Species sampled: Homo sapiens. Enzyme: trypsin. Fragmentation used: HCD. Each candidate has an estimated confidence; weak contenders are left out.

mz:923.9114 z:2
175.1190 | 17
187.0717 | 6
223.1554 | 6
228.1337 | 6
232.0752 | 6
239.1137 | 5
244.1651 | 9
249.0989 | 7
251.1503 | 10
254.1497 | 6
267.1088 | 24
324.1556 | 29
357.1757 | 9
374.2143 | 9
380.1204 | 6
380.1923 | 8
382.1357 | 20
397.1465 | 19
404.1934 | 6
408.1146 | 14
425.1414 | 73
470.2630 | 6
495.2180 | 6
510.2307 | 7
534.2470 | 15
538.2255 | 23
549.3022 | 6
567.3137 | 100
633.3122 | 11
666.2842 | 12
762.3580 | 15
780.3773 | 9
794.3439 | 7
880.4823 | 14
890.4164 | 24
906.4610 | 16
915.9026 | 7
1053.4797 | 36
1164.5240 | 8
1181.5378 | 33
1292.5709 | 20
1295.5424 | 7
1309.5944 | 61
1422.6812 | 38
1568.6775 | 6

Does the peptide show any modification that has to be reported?
Affirmative: carbamylation on the N-terminus and carbamidomethylation on C11.

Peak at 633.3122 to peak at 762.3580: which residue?
The residue mass of glutamate (E) is 129.0426, which matches the gap of 129.0458.

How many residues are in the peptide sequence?
14 residues in total.

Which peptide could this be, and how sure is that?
{"[+43.0058]-DEHLQQYQEVC[+57.0215]AQR": 0.99}

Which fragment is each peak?
175.1190 = y1 | 223.1554 = HL-CO internal | 232.0752 = C[+57.0215]A internal | 239.1137 = EH-CO internal | 249.0989 = EH-H2O internal | 251.1503 = HL internal | 267.1088 = EH internal | 357.1757 = QEV internal | 374.2143 = y3 | 380.1923 = EHL internal | 397.1465 = a3 | 425.1414 = b3 | 510.2307 = a4 | 534.2470 = y4 | 538.2255 = b4 | 633.3122 = y5 | 666.2842 = b5 | 762.3580 = y6 | 780.3773 = y12^2 | 794.3439 = b6 | 890.4164 = y7 | 1053.4797 = y8 | 1181.5378 = y9 | 1292.5709 = y10-NH3 | 1309.5944 = y10 | 1422.6812 = y11

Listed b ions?
b3, b4, b5 and b6.

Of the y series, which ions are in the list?
y1, y3, y4, y5, y6, y7, y8, y9, y10, y11 and y12.

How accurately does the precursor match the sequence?
The calculated value is m/z 923.9105, and the resulting error is +1.0 ppm.

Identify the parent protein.
FK506-binding protein 15 (FKBP15, Q5T1M5), residues 818 to 831.